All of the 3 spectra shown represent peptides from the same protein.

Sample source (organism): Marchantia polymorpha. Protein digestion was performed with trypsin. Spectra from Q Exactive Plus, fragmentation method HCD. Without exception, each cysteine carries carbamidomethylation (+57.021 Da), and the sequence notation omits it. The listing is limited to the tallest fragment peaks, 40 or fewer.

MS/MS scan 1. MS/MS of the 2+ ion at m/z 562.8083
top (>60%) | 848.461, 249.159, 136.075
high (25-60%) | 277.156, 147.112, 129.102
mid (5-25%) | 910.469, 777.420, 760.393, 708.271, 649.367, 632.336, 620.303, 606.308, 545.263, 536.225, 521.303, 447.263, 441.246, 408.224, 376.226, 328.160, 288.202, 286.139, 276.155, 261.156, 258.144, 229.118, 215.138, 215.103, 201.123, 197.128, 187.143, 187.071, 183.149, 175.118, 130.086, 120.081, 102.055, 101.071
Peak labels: 101.07: Imm-Q; 120.08: Imm-F; 129.10: y1-H2O; 130.09: y1-NH3; 136.08: Imm-Y; 147.11: y1; 249.16: a2; 261.16: y3; 277.16: b2; 328.16: AQQ internal; 408.22: y4; 441.25: IAQQ internal; 521.30: y5; 632.34: y6-NH3; 649.37: y6; 760.39: y7-NH3; 777.42: y7; 848.46: y8
Match: YIAQQIFGGK (prob. 99%)

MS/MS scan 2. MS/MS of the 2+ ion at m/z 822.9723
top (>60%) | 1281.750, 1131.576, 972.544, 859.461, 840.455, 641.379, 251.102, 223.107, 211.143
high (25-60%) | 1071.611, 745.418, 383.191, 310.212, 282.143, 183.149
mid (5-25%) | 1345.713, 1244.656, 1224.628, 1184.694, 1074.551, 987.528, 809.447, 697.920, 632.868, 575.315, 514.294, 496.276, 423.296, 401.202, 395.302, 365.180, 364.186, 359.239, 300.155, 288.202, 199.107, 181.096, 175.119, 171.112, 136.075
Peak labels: 136.08: Imm-Y; 171.11: GI internal; 175.12: y1; 183.15: LP-CO internal; 211.14: LP internal; 223.11: a2; 251.10: b2; 288.20: y2; 300.16: DAI internal; 310.21: PLV internal; 359.24: y3; 364.19: b3; 401.20: ITDA internal; 423.30: LPLV internal; 575.32: y5; 632.87: y12-NH3++; 641.38: y12++; 697.92: y13++; 745.42: y7; 859.46: y8; 972.54: y9; 1071.61: y10; 1184.69: y11; 1281.75: y12
Match: SYLPLVINGITDAIR (prob. 99%)

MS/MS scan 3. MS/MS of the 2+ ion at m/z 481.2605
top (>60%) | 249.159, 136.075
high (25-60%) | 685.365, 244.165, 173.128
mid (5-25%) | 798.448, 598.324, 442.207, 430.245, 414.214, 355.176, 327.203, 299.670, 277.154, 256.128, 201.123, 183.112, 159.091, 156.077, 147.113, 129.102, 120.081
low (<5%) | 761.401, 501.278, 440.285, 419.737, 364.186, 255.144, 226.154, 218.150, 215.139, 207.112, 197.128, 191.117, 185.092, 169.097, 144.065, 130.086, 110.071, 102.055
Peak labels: 129.10: y1-H2O; 130.09: y1-NH3; 136.08: Imm-Y; 147.11: y1; 159.09: Imm-W; 169.10: PA internal; 173.13: LS-CO internal; 183.11: LS-H2O internal; 185.09: SP internal; 201.12: LS internal; 226.15: y2-H2O; 244.17: y2; 249.16: a2; 256.13: SPA internal; 277.15: b2; 299.67: y5++; 355.18: PAW internal; 364.19: b3; 430.25: y3; 442.21: SPAW internal; 501.28: y4; 685.37: y6; 798.45: y7
Match: YLSPAWPK (prob. 99%)

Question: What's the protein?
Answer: GDSL esterase/lipase (AXG93_1504s1270, A0A176VNT9).

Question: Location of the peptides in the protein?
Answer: SYLPLVINGITDAIR (185-199), YIAQQIFGGK (350-359), YLSPAWPK (360-367).

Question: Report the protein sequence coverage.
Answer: Covered: 33 of 377 residues = 9%.